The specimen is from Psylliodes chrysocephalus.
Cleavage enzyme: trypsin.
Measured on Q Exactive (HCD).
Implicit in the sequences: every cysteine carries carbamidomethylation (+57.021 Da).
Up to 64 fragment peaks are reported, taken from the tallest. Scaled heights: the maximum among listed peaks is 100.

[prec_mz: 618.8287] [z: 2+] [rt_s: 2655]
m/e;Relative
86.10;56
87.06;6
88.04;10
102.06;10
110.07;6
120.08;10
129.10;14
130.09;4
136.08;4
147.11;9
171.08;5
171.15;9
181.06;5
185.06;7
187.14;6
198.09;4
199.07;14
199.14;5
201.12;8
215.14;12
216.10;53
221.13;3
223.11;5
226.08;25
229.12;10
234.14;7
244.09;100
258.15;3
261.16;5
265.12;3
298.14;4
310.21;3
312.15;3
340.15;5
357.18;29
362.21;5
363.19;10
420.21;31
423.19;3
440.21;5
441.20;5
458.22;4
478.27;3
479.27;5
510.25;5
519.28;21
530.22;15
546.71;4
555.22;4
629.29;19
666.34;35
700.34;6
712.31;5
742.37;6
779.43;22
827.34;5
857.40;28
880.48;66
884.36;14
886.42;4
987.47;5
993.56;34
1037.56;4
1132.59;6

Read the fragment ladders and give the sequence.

Neutral precursor mass: 1235.643 Da, from m/z 618.8287 at charge 2+.

Reading from the C-terminal end, the y series starts at water plus a proton (19.018):
y1 147.11: +128.09 = K
y3 363.19: +216.08 = a gap, perhaps D + T, or E + S
y4 420.21: +57.02 = G
y5 519.28: +99.07 = V
y6 666.34: +147.06 = F
y7 779.43: +113.09 = L/I
y8 880.48: +101.05 = T
y9 993.56: +113.08 = L/I
Taking the last y ion from MH+ leaves 243.09 = a gap, perhaps D + Q, or E + N, or G + W

Reading the b ions from the N-terminus, with a proton (1.007) as the start:
b2 244.09: +243.08 = a gap, perhaps D + Q, or E + N, or G + W
b3 357.18: +113.09 = L/I
b4 458.22: +101.04 = T

The steps fix (243.08 Da)LTLFVG(216.08 Da)K, where a mass stands for residues that they leave open. L is written for L/I.

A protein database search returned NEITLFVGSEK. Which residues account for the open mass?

243.08: NE, 243.086 by calculation
216.08: SE, 216.075 by calculation
The peptide's calculated mass is 1235.640 Da.

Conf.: 99%
Peak annotations: 86.10: imm L/I | 87.06: a1 | 102.06: imm E | 120.08: imm F | 129.10: y1-H2O | 130.09: y1-NH3 | 147.11: y1 | 187.14: internal IT-CO | 215.14: internal IT | 216.10: a2 | 226.08: b2-H2O | 244.09: b2 | 258.15: y2-H2O | 340.15: b3-NH3 | 357.18: b3 | 362.21: internal TLF | 363.19: y3 | 420.21: y4 | 440.21: b4-H2O | 441.20: b4-NH3 | 458.22: b4 | 519.28: y5 | 666.34: y6 | 779.43: y7 | 880.48: y8 | 993.56: y9